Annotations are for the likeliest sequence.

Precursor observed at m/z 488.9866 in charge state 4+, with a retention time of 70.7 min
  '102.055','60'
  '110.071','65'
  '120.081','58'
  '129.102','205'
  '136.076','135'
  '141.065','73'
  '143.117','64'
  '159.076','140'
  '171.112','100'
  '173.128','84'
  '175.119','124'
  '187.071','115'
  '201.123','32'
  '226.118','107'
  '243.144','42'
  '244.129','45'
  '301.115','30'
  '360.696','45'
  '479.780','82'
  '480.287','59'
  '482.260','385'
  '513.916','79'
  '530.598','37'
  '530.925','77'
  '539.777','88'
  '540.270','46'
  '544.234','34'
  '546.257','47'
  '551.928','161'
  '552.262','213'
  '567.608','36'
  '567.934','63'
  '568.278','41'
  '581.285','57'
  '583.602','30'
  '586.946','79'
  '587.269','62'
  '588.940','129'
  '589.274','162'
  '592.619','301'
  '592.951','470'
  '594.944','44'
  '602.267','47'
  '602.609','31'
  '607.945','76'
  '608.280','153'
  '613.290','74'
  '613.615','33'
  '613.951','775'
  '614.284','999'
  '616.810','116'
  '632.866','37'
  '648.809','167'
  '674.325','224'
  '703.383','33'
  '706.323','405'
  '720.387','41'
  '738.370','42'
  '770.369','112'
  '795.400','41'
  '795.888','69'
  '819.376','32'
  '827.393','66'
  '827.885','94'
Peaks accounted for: 175.119 y1, 482.260 y7^2, 539.777 y8^2, 613.290 y9^2, 648.809 y10^2, 706.323 y11^2, 770.369 y12^2, 513.916 y12^3, 827.393 y13^2, 551.928 y13^3, 594.944 y14^3, 613.951 y15^3, 171.112 b2, 703.383 y5-NH3, 616.810 y10-CH4SO^2, 674.325 y11-CH4SO^2, 738.370 y12-CH4SO^2, 143.117 a2, 301.115 internal-GEN, 102.055 immonium E, 120.081 immonium F, 552.262 y13^3 M+1, 614.284 y15^3 M+1
Possible identities:
#1 IGENKDAM(+15.99)DGWFRLER, probability 99%
Chemical formula: C84H129N25O27S
Calculated mass: 1951.9210 Da
Error: -1.9 ppm
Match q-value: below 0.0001
Precursor neutral mass: 1951.917 Da
Residues the ladder does not order: G10-E15

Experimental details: Sample details: material: tempeh; extract: SDS lysate, S-Trap tryptic peptides. For digestion, trypsin was used. Spectra were recorded on Orbitrap Exploris 480 using HCD fragmentation.